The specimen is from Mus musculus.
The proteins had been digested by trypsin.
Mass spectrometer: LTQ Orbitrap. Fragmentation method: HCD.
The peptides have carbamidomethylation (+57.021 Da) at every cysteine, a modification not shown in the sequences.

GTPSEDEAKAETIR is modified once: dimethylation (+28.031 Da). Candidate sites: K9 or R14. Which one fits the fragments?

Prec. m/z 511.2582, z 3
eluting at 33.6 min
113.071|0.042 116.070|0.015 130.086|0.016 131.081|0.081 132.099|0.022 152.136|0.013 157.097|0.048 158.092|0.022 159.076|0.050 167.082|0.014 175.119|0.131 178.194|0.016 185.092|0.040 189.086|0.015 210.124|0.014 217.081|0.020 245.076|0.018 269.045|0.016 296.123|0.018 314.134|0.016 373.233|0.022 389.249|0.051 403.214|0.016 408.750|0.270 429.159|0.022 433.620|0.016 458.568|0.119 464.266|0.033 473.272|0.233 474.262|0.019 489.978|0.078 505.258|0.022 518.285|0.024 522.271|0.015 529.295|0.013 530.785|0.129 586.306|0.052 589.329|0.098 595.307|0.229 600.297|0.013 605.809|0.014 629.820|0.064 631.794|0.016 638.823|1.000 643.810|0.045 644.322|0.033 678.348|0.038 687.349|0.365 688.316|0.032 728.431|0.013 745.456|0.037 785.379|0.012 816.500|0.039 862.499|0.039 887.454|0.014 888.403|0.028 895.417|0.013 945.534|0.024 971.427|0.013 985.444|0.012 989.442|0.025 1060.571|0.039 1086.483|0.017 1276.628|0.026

site: K9 | peptide: GTPSEDEAK[+28.0313]AETIR. Checked against y1 at 175.119, y3 at 389.249 and y5 at 589.329: K9 fits, no fit for R14.

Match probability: 90%
Peak labels: 131.081: a2, 157.097: internal PS-28, 158.092: y1-17, 159.076: b2, 167.082: internal PS-18, 175.119: y1, 185.092: internal PS, 189.086: internal SE-28, 217.081: internal SE, 245.076: internal ED, 296.123: internal PSE-18, 314.134: internal PSE, 373.233: y6^2+, 389.249: y3, 408.750: y7^2+, 429.159: internal PSED, 458.568: y12^3+, 464.266: y8-18^2+, 473.272: y8^2+, 505.258: parent-18^3+, 522.271: y9-17^2+, 530.785: y9^2+, 586.306: y10-18^2+, 589.329: y5, 595.307: y10^2+, 629.820: y11-18^2+, 638.823: y11^2+, 678.348: y12-18^2+, 687.349: y12^2+, 728.431: y6-17, 745.456: y6, 816.500: y7, 945.534: y8, 1060.571: y9, 1276.628: y11